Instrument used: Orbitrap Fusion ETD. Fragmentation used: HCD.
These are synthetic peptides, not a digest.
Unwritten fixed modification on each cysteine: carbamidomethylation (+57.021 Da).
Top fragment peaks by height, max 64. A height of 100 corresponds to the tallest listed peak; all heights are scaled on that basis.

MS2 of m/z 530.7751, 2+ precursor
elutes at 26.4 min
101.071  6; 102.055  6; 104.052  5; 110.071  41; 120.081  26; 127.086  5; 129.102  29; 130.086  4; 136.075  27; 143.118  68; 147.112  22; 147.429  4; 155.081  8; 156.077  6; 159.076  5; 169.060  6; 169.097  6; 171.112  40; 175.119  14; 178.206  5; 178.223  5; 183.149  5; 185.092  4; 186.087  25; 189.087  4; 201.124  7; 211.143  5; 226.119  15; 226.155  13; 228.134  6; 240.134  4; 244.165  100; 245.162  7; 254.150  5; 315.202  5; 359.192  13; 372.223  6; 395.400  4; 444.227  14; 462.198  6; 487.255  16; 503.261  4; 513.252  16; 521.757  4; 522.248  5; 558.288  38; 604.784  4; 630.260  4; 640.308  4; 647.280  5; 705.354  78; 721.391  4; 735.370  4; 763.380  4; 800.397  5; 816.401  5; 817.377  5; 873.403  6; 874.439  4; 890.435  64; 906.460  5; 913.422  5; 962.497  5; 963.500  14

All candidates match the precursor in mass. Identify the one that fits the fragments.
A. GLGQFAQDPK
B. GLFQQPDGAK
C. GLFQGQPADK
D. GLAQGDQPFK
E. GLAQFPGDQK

Final answer: A, GLGQFAQDPK.

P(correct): 99%
Marked peaks: 147.112 -> y(1) | 244.165 -> y(2) | 359.192 -> y(3) | 487.255 -> y(4) | 558.288 -> y(5) | 705.354 -> y(6) | 890.435 -> y(8) | 171.112 -> b(2) | 228.134 -> b(3) | 503.261 -> b(5) | 817.377 -> b(8) | 129.102 -> y(1)-H2O | 130.086 -> y(1)-NH3 | 226.155 -> y(2)-H2O | 873.403 -> y(8)-NH3 | 143.118 -> a(2) | 186.087 -> GQ internal | 462.198 -> FAQD internal | 101.071 -> Imm-Q | 120.081 -> Imm-F